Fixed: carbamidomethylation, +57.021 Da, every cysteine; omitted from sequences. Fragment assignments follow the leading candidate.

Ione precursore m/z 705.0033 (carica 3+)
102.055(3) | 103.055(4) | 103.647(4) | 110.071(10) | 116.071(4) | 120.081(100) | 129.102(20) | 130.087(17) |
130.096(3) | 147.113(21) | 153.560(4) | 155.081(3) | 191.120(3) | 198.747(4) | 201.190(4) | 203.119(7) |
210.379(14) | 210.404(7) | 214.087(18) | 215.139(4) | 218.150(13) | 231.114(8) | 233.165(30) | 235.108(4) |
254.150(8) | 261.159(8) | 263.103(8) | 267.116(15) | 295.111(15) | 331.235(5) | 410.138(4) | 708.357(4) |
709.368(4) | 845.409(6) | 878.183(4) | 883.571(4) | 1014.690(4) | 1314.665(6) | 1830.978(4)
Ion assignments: 102.055 immonium E | 110.071 immonium H | 120.081 immonium F | 129.102 y1-H2O | 130.087 y1-NH3 | 147.113 y1 | 218.150 y2 | 233.165 a2 | 235.108 internal FD-CO | 261.159 b2 | 263.103 internal FD | 267.116 internal FM[Oxidation]-CO | 295.111 internal FM[Oxidation] | 331.235 y3 | 410.138 internal M[Oxidation]FD | 708.357 y6 | 845.409 y7 | 1314.665 y12
Possible sequences:
  LFM[Oxidation]FDEPTTGLHFDDIAK | 0.90
Mods: oxidation on M3 | Theoretical neutral mass: 2111.9874 Da | Precursor mass error: +0.3 ppm | Bond coverage: 7 of 17 | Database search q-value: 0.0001 | Protein match: UvrABC system protein A (uvrA2, Q0K0W6) | Protein's organism: Cupriavidus necator | Observed mass: 2111.988 Da

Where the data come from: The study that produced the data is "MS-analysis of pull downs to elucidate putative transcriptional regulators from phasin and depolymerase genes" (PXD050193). Species sampled: Cupriavidus necator H16. Conditions of this sample: strain: Re2058/pCB113 (derived from H16); material: promoter pull-down eluate from crude protein extract; medium: mineral salts medium with canola oil and urea; treatment: promoter DNA pull-down. Proteolytic enzyme: trypsin. MS instrument: Q Exactive HF. Note that fragments of known charge are reported as if singly charged.